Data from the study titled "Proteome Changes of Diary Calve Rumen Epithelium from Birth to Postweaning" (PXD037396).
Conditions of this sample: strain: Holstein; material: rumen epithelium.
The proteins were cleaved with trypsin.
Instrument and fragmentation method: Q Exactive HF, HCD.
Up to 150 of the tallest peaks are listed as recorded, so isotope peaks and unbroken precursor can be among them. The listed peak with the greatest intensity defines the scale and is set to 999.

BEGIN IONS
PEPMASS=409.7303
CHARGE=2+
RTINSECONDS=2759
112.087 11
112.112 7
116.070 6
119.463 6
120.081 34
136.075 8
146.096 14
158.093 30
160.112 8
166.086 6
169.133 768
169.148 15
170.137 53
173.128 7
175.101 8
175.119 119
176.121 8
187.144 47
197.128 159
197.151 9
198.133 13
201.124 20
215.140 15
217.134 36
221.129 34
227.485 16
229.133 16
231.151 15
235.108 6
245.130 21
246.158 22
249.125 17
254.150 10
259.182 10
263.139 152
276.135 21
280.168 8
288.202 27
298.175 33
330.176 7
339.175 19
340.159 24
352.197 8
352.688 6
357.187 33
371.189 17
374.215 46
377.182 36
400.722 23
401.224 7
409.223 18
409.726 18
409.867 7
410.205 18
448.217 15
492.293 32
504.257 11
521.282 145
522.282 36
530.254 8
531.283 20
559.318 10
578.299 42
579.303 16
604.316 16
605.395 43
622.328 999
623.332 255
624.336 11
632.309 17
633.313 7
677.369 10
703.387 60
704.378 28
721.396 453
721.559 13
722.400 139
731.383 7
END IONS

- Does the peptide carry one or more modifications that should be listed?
  No.

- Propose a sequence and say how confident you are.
  PVTFQAR
P(correct): 0.99
Not ruled out: none in contention

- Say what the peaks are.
  112.087 R-17 immonium | 120.081 F immonium | 158.093 y1-17 | 169.133 a2 | 170.137 a2 isotope | 173.128 int(VT-28) | 175.119 y1 | 176.121 y1 isotope | 197.128 b2 | 198.133 b2 isotope | 201.124 int(VT) | 221.129 int(TF-28) | 229.133 y2-17 | 246.158 y2 | 249.125 int(TF) | 276.135 int(FQ) | 280.168 b3-18 | 298.175 b3 | 352.197 y6-18^2+ | 352.688 y6-17^2+ | 357.187 y3-17 | 374.215 y3 | 377.182 int(TFQ) | 400.722 p-18^2+ | 401.224 p-18^2+ isotope | 409.726 p^2+ | 448.217 int(TFQA) | 504.257 y4-17 | 521.282 y4 | 522.282 y4 isotope | 604.316 y5-18 | 622.328 y5 | 623.332 y5 isotope | 624.336 y5 2nd isotope | 703.387 y6-18 | 704.378 y6-17 | 721.396 y6 | 722.400 y6 isotope

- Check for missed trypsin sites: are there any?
  No site was missed.